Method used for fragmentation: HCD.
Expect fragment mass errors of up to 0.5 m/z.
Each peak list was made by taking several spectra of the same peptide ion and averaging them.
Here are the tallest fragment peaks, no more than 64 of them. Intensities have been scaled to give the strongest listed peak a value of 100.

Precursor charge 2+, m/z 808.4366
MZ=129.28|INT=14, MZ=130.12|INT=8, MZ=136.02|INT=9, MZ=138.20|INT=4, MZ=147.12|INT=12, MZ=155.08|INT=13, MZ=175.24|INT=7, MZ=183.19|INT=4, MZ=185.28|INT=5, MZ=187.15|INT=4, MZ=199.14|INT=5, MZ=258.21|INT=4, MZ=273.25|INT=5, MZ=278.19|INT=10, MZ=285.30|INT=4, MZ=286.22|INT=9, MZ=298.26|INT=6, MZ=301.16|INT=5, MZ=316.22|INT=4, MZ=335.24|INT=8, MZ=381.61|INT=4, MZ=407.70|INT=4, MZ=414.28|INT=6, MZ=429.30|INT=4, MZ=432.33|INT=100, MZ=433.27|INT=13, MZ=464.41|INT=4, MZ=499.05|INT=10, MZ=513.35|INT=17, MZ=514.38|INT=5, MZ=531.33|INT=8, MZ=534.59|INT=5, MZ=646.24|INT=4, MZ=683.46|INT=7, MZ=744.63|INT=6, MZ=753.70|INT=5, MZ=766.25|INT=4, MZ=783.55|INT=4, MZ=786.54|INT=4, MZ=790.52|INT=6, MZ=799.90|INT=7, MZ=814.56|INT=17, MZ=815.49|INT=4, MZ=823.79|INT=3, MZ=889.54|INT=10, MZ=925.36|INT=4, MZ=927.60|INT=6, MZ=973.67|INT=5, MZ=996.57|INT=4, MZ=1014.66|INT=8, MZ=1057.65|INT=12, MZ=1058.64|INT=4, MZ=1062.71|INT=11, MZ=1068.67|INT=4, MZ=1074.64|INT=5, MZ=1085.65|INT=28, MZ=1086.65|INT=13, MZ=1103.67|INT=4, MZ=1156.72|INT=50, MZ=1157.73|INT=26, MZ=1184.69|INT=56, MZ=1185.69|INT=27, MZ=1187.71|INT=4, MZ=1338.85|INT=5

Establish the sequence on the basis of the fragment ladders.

Converting the precursor at m/z 808.4366 (2+) to neutral mass gives 1614.859 Da.

The y-ion series, read from the C-terminus, with a start of 19.018 (water plus a proton):
y1 147.12: +128.10 = K/Q
y2 278.19: +131.07 = M
y3 335.24: +57.05 = G
y4 432.33: +97.09 = P
y5 531.33: +99.00 = V
y? 1103.67: +572.34 = unidentified residues
Remainder from the last y ion to MH+: 512.20 = unidentified residues

b ions in order from the N-terminus, measured from a proton (1.007):
b? 513.35: +512.34 = unidentified residues
b? 683.46: +170.11 = tentatively A + V, or G + L/I, order unknown
b? 814.56: +131.10 = M
b? 927.60: +113.04 = L/I
b? 1014.66: +87.06 = S
b? 1085.65: +70.99 = A
b? 1184.69: +99.04 = V
b? 1338.85: +154.16 = tentatively G + P, order unknown
Last b ion to MH+ minus water: 259.01 = tentatively C + R, or K/Q + M, order unknown

Putting the steps together: {512.34}{170.11}MLSAVPGM(K/Q). This is not a full sequence. I and L are not distinguished.

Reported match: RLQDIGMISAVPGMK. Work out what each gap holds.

Gap 512.34 -> RLQD (512.271)
Gap 170.11 -> IG (170.106)
Peptide mass: 1614.859 Da (calculated).

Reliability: 99%
Interpreted peaks: y1 at 147.12; y2 at 278.19; y3 at 335.24; y4 at 432.33; y5 at 531.33; y11 at 1103.67; b4 at 513.35; b6 at 683.46; b7 at 814.56; b8 at 927.60; b9 at 1014.66; b10 at 1085.65; b11 at 1184.69; b13 at 1338.85; y4-H2O at 414.28; b9-H2O at 996.57; b10-NH3 at 1068.67; a7 at 786.54; a10 at 1057.65; a11 at 1156.72; a1 or y1-H2O at 129.28; y4 isotope at 433.27; b7 isotope at 815.49; b11 isotope at 1185.69